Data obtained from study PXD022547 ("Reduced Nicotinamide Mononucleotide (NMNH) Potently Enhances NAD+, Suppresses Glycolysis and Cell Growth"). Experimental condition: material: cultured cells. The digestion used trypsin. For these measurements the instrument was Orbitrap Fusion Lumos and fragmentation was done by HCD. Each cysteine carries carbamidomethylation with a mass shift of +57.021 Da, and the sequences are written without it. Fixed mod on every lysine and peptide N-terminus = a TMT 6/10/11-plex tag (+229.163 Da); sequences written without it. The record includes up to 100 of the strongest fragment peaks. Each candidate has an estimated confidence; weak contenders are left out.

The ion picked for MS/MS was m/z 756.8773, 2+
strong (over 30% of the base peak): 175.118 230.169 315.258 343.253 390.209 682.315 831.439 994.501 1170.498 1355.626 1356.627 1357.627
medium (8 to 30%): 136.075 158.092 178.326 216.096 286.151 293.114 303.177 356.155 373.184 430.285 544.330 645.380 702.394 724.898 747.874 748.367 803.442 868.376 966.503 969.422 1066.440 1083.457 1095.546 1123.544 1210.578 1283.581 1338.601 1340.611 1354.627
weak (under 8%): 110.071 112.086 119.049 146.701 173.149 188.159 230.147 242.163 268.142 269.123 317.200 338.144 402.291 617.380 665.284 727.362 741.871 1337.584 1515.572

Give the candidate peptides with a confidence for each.
  LSNTGEYESQR (confidence 99%)

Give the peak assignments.
230.169,intact tag
831.439,b6
1170.498,y10
175.118,y1
390.209,y3
343.253,b1
315.258,a1
682.315,y5
994.501,b7
1123.544,b8
136.075,Imm-Y
748.367,precursor-NH3++
803.442,a6
747.874,precursor-H2O++
544.330,b3
1083.457,y9
702.394,b5
868.376,y7
969.422,y8
430.285,b2
645.380,b4
216.096,int(NT)
966.503,a7
373.184,y3-NH3
286.151,y2-NH3
1066.440,y9-NH3
158.092,y1-NH3
1210.578,b9
293.114,int(EY)
1095.546,a8
303.177,y2
617.380,a4
402.291,a2
665.284,y5-NH3
112.086,Imm-R-NH3

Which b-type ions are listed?
b1, b2, b3, b4, b5, b6, b7, b8 and b9.

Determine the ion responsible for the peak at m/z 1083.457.
The m/z 1083.457 peak is y9, meaning the last 9 residues (NTGEYESQR), charge 1+.